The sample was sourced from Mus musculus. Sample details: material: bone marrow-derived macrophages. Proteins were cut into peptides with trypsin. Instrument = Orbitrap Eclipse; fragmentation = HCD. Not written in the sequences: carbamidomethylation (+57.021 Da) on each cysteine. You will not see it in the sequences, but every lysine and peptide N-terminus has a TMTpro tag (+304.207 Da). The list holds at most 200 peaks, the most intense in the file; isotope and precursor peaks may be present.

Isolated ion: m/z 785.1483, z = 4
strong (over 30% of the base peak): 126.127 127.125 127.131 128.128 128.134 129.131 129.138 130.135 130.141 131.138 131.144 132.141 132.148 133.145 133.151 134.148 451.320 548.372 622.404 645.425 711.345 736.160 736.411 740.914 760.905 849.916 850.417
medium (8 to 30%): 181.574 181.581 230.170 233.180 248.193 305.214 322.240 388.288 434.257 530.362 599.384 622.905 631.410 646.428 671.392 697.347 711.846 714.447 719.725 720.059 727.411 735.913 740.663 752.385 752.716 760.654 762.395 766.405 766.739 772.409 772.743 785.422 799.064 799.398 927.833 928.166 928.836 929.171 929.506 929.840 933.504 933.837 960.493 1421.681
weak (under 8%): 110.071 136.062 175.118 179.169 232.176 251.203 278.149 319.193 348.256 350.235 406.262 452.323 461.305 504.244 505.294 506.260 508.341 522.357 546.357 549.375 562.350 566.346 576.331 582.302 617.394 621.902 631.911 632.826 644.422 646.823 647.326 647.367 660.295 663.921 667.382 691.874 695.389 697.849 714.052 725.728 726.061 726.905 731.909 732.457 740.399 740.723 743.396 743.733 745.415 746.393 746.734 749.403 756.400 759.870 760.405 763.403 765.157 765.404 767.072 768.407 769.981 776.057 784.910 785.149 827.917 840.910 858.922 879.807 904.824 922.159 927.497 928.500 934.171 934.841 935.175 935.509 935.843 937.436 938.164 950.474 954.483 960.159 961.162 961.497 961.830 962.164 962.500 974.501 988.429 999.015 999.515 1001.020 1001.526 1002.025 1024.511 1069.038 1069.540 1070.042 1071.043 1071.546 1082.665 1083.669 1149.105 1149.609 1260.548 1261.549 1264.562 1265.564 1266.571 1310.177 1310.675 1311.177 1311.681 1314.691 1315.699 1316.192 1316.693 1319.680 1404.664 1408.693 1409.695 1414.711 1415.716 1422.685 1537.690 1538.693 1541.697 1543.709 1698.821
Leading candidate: EAAADTSGREEPPT[Phospho]PKS[Phospho]PPK, probability 99%
Modified residues: phosphorylation on T14 and phosphorylation on S17
Monoisotopic mass: 3136.5665 Da
Matched intensity: 58%
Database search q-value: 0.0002
Source protein: Formin-like protein 1 (Fmnl1, Q9JL26)
Measured neutral mass: 3136.564 Da
Annotated peaks: 132.141 (reporter), 133.145 (reporter), 131.138 (reporter), 134.148 (reporter), 130.135 (reporter), 129.131 (reporter), 645.425 (y_3), 849.916 (b_14-H3PO4++), 127.125 (reporter), 128.128 (reporter), 131.144 (reporter), 711.345 (b_11++), 132.148 (reporter), 133.151 (reporter), 130.141 (reporter), 451.320 (y_1), 128.134 (reporter), 129.138 (reporter), 127.131 (reporter), 622.404 (y_6-H3PO4++), 850.417 (b_14-H3PO4++ 13C), 126.127 (reporter), 548.372 (y_2), 760.905 (parent-H3PO4++++ 13C), 305.214 (intact tag), 762.395 (b_5), 760.654 (parent-H3PO4++++), 711.846 (b_11++ 13C), 714.447 (y_4-H3PO4), 434.257 (b_1), 671.392 (y_6++), 530.362 (y_2-H2O), 646.428 (y_3 13C), 1421.681 (b_11), 622.905 (y_6-H3PO4++ 13C), 763.403 (b_5 13C), 576.331 (b_3), 759.870 (b_12++), 505.294 (b_2), 1422.685 (b_11 13C), 549.375 (y_2 13C), 776.057 (b_16+++), 950.474 (b_7), 646.823 (b_10++), 452.323 (y_1 13C), 1698.821 (b_14-H3PO4), 647.326 (b_10++ 13C), 406.262 (a_1), 582.302 (b_9++), 647.367 (b_4), 785.149 (parent++++), 1404.664 (b_11-NH3)